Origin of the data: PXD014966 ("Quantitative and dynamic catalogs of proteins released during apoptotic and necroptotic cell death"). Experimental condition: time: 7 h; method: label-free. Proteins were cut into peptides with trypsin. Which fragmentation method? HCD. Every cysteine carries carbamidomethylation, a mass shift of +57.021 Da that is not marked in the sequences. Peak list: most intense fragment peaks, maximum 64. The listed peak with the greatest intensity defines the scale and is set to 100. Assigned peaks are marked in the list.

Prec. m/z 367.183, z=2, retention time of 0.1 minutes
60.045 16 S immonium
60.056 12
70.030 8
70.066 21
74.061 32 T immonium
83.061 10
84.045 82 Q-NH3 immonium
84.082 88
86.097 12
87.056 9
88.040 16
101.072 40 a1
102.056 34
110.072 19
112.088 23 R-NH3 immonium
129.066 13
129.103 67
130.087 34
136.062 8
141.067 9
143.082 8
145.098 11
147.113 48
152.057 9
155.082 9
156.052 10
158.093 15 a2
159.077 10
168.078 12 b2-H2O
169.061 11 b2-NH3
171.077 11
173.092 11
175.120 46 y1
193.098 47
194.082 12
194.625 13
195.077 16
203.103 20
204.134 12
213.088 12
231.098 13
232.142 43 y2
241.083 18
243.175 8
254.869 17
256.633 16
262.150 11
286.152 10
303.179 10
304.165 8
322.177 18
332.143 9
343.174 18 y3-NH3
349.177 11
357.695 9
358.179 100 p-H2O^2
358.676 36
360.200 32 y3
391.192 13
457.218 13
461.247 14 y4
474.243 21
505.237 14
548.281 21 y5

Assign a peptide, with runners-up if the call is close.
QGSTQGR
Confidence in the match: 99%

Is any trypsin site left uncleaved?
Missed sites: 0.

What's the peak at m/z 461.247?
m/z: 461.247 | Ion: y4 | Description: the last 4 residues (TQGR), charge 1+

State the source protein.
Flap endonuclease 1 (FEN1, P39748), residues 333 to 339.

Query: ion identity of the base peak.
The ion p-H2O^2 gives the peak at m/z 358.179; it corresponds to the whole peptide after loss of water.